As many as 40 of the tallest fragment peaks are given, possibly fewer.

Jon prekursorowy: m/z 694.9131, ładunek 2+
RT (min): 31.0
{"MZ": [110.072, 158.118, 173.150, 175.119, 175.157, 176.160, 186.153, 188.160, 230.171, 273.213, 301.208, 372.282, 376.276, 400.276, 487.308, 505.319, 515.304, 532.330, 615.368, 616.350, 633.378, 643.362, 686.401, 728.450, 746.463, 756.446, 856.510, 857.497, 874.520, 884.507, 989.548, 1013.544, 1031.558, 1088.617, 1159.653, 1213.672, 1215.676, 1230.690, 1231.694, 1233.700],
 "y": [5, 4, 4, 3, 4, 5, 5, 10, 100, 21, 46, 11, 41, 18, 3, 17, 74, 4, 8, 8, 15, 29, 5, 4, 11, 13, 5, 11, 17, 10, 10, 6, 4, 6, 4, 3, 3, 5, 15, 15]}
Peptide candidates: {"(tmt)-AVDQLQEK(tmt)": 0.99}
Elemental formula: C55[13C]8H107N13[15N]2O19
Calculated monoisotopic mass: 1387.8077 Da
Protein: Pleckstrin homology-like domain family B member 1 (Phldb1, Q6PDH0)
Protein positions: 777-784
Organism: Mus musculus
Measured neutral mass: 1387.812 Da
Residues whose order the peaks leave open: none
What each peak is:
y1: 376.276
y2: 505.319
y3: 633.378
y4: 746.463
y5: 874.520
y6: 989.548
y7: 1088.617
b1: 301.208
b2: 400.276
b3: 515.304
b4: 643.362
b5: 756.446
b6: 884.507
b7: 1013.544
y3-H2O: 615.368
y3-NH3: 616.350
y4-H2O: 728.450
y5-H2O: 856.510
y5-NH3: 857.497
a1: 273.213
a2: 372.282
a3: 487.308
parent-NH3^2: 686.401
intact tag: 230.171

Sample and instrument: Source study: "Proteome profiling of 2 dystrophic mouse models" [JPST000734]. The material is from Mus musculus. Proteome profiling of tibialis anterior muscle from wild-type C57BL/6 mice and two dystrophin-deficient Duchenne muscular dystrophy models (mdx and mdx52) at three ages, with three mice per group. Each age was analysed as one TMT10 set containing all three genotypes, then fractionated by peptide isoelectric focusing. Sample conditions: strain: C57BL/6 background; material: tibialis anterior muscle; health: mixed: healthy and Duchenne muscular dystrophy models; multiplexed genotypes: wild type, mdx, mdx52 (3 mice each); fraction: IEF fraction 42. The sample was digested using trypsin. MS instrument: Q Exactive | fragmentation: HCD.